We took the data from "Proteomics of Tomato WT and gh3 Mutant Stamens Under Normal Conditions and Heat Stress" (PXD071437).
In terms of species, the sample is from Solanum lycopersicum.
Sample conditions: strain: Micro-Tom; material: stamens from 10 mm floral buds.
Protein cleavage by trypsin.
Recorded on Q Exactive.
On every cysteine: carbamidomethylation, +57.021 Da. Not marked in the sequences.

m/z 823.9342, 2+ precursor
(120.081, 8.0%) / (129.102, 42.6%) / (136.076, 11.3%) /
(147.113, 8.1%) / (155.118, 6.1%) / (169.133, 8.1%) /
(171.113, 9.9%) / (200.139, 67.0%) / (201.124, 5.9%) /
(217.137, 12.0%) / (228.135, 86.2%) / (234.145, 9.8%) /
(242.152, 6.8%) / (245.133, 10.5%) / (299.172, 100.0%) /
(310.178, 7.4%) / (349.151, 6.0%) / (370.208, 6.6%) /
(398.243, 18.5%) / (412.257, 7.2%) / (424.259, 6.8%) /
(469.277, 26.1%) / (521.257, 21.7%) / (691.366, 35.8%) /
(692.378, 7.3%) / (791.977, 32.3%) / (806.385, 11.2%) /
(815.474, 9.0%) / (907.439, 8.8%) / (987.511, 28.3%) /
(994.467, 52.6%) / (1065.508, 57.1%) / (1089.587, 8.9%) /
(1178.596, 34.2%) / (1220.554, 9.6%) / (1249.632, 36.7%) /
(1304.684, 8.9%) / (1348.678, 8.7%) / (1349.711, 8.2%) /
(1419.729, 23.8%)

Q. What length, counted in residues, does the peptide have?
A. The peptide is 17 residues long.

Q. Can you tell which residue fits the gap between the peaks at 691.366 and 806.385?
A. Taking the difference yields 115.019, in agreement with aspartate (D), residue mass 115.027.

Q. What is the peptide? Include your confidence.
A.
#1 NIAVALASTDGLSAESK (prob. 99%)

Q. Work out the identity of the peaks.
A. [(299.172, "b3"), (228.135, "b2"), (200.139, "a2"), (1065.508, "y11"), (994.467, "y10"), (129.102, "y1-H2O"), (1249.632, "y13"), (691.366, "y7"), (1178.596, "y12"), (469.277, "b5"), (1419.729, "y15"), (521.257, "y5"), (398.243, "b4"), (806.385, "y8"), (171.113, "int(AV)"), (234.145, "y2"), (907.439, "y9"), (147.113, "y1"), (242.152, "int(AVA)"), (201.124, "int(LS)")]